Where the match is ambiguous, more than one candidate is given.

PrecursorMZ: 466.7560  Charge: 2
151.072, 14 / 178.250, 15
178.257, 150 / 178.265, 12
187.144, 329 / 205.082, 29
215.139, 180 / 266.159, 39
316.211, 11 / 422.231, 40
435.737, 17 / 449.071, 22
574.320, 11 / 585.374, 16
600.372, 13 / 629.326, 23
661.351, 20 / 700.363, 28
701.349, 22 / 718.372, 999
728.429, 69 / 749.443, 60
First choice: TIGSKLQDA
Reliability: 99%
Other contenders: none
Formula: C39H69N11O15
Calculated monoisotopic mass: 931.4975 Da
Observed mass: 931.497 Da
Assigned peaks: y2 (205.082) | y5 (574.320) | y6 (661.351) | y7 (718.372) | b2 (215.139) | b6 (600.372) | b7 (728.429) | b8++ (422.231) | y7-H2O (700.363) | y7-NH3 (701.349) | a2 (187.144)

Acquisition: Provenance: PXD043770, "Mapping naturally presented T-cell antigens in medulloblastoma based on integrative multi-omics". The sample is from Homo sapiens. The peptides were analyzed without enzymatic digestion. Recorded with CID fragmentation (instrument: Orbitrap Fusion Lumos).